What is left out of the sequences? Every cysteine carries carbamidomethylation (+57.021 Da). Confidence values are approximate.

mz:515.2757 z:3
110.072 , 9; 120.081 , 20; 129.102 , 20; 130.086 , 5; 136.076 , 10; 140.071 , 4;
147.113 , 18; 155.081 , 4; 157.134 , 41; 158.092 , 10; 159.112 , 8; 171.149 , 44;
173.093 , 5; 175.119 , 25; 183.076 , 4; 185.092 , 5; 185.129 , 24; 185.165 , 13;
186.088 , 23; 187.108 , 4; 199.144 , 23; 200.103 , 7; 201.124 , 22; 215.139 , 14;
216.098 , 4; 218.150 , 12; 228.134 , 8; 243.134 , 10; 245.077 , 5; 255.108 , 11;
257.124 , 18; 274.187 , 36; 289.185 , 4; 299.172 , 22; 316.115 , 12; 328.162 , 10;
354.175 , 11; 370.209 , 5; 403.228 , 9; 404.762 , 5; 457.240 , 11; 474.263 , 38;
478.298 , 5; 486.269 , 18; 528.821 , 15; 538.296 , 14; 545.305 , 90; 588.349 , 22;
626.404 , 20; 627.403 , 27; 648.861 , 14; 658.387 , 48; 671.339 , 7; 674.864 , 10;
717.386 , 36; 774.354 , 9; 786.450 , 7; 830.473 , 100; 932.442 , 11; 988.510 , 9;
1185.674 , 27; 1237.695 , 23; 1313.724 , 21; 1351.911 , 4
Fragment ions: y1-H2O (129.102), y1-NH3 (130.086), y1 (147.113), a2 (157.134), b2 (185.129), y2-NH3 (201.124), y2 (218.150), AAN internal (257.124), y3 (289.185), b3 (299.172), AANA internal (328.162), b4 (370.209), y4 (403.228), b5 (457.240), y5 (474.263), b6-H2O (538.296), y6 (545.305), y7 (658.387), b7 (671.339), y8 (786.450), y10 (988.510)
Match: ALNASVDSQLAANAAK, 99%
Mods: none
Calculated mass: 1542.8002 Da
Protein: Uncharacterized protein (SMACR_06085, A0A8S8ZPP3)
Position in protein: 431-446
Taxon: Sordaria macrospora
Observed mass: 1542.805 Da
Residues whose order the peaks leave open: A1-L2

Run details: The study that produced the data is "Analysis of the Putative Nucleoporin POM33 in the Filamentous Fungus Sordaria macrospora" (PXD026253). Sample source (organism): Sordaria macrospora. Conditions of this sample: material: mycelium; medium: biomalt maize medium (BMM), liquid; time: 3 days growth; extract: anti-TagRFP-T pulldown, in-gel tryptic digest. The protein sample was treated with trypsin for digestion. MS instrument: Q Exactive HF. Where isotope peaks gave a fragment's charge, it was converted to its singly charged m/z.